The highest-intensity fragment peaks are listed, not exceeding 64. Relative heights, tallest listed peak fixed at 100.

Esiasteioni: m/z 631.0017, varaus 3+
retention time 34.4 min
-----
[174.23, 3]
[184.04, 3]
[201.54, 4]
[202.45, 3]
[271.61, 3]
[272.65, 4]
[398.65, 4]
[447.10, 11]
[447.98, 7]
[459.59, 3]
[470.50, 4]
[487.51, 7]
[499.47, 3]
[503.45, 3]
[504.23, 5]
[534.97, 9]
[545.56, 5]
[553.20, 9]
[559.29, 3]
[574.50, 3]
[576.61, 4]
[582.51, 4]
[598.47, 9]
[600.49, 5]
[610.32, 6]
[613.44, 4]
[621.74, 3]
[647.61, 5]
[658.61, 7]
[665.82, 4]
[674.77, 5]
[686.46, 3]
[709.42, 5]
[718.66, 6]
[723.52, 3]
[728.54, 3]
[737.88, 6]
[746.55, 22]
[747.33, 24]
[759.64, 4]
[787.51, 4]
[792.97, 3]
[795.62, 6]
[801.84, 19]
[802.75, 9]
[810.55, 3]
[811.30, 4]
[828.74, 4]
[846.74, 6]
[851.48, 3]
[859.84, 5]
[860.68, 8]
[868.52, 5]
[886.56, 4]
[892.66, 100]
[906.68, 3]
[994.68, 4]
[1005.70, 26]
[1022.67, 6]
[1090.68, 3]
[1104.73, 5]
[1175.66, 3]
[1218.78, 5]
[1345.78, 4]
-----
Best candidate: EAAQGSENVIPHIIDAVK
Match confidence: 99%
Not ruled out: -
Elemental formula: C82H135N23O28; Monoisotopic mass: 1889.9847 Da; Intensity explained: 52%; Neutral mass: 1889.983 Da; Order taken from the database: E1-A3, G5-E7, I14-K18
Ions assigned:
  892.66 y8
  1005.70 y9
  746.55 y14(2+)
  801.84 y15-18(2+) or y15-17(2+)
  447.10 y8(2+)
  553.20 y10(2+)
  534.97 y15-18(3+)
  658.61 y6
  795.62 y7
  1218.78 y11
  1104.73 y10
  545.56 y5
  868.52 b9-18
  886.56 b9
  787.51 b8
  503.45 y9(2+)
  810.55 y15(2+)

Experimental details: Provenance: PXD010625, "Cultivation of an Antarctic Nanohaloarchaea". Recorded for this sample: run type: fraction series; organism: Candidatus Nanohaloarchaeum antarcticus with Halorubrum lacusprofundi (enrichment co-culture); material: cells (whole cell protein extract); extract: SDS-PAGE gel slice, in-gel trypsin digest; fraction: gel slice 52-95 kDa. The proteins underwent trypsin digestion. Acquired on Orbitrap Fusion Lumos. Fragment masses are of low resolution, good to about 0.5 m/z.